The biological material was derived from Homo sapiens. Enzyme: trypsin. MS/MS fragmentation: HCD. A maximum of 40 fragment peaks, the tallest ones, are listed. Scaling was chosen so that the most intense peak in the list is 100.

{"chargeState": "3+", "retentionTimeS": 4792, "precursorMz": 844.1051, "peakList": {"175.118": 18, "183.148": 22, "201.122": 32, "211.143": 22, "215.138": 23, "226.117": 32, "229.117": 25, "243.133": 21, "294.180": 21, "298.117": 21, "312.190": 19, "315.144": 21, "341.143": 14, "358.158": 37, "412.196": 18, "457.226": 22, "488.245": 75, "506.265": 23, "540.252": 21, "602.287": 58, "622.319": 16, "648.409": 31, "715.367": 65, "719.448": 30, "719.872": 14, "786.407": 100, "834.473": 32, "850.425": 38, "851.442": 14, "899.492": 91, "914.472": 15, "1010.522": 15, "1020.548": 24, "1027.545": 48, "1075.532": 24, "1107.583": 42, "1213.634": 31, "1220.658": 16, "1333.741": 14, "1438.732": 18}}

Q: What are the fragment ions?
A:
* 175.12 = y(1) +R
* 488.25 = y(4) +PSE
* 602.29 = y(5) +N
* 715.37 = y(6) +L
* 786.41 = y(7) +A
* 899.49 = y(8) +L
* 1027.55 = y(9) +Q
* 1213.63 = y(10) +W
* 1438.73 = y(12) +PQ
* 719.87 = y(12)^2+
* 243.13 = b(2) +IE
* 1010.52 = y(9)-NH3
* 215.14 = a(2)
* 312.19 = a(3)
* 183.15 = int PL-CO
* 201.12 = int LD-CO
* 211.14 = int PL
* 226.12 = int PQ
* 229.12 = int LD
* 315.14 = int QW
* 341.14 = int DPQ
* 412.20 = int PQW
* 540.25 = int PQWQ
* 622.32 = int PLTFY

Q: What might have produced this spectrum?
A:
#1 IEPLTFYLDPQWQLALNPSER (very high)

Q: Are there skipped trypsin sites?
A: None were missed.

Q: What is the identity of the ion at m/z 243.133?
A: mz=243.133; ion=b(2); description=the first 2 residues (IE), charge 1+

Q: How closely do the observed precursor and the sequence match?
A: Compared with the calculated m/z (844.1041), the error amounts to +1.2 ppm.

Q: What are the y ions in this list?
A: y1, y4, y5, y6, y7, y8, y9, y10 and y12.